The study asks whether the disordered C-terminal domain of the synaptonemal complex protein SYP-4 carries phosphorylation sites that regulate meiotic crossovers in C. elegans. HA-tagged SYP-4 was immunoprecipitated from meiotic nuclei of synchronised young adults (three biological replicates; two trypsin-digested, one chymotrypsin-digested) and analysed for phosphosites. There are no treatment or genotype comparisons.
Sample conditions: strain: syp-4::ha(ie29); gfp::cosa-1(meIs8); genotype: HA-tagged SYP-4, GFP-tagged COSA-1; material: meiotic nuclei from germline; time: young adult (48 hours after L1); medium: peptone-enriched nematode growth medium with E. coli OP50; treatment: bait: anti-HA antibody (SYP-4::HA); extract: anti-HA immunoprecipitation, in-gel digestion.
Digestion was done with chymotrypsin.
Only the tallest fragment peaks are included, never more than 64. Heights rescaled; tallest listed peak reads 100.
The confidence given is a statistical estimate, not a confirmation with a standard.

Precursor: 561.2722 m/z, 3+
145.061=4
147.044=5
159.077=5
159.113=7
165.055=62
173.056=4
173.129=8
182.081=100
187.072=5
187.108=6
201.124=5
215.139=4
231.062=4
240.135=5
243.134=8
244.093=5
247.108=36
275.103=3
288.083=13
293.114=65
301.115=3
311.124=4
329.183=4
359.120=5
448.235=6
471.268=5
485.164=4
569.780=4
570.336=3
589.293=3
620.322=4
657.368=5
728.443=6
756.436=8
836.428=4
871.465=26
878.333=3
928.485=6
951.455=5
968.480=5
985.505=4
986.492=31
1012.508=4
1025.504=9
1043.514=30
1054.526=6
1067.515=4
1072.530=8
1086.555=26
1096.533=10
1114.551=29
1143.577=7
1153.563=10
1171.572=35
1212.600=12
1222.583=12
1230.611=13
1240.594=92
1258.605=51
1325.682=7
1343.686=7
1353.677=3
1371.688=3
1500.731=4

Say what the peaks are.
- 182.081: y1
- 311.124: y2
- 187.072: b2
- 471.268: b4
- 570.336: b5
- 657.368: b6
- 756.436: b7
- 871.465: b8
- 986.492: b9
- 1043.514: b10
- 1114.551: b11
- 1171.572: b12
- 1258.605: b13
- 1371.688: b14
- 1500.731: b15
- 293.114: y2-H2O
- 968.480: b9-H2O
- 1025.504: b10-H2O
- 1096.533: b11-H2O
- 1153.563: b12-H2O
- 1240.594: b13-H2O
- 1353.677: b14-H2O
- 159.077: a2
- 728.443: a7
- 1086.555: a11
- 1143.577: a12
- 1230.611: a13
- 1343.686: a14
- 145.061: int(GS)
- 159.113: int(VS-CO)
- 173.056: int(DG)
- 173.129: int(SI-CO)
- 187.108: int(VS)
- 201.124: int(SI)
- 215.139: int(IE-CO)
- 231.062: int(DD)
- 243.134: int(IE)
- 244.093: int(DGA)
- 288.083: int(DDG)
- 301.115: int(DGAG)
- 329.183: int(AGSI)
- 359.120: int(DDGA)

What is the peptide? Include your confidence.
GEKRVSVDDGAGSIEY - near certain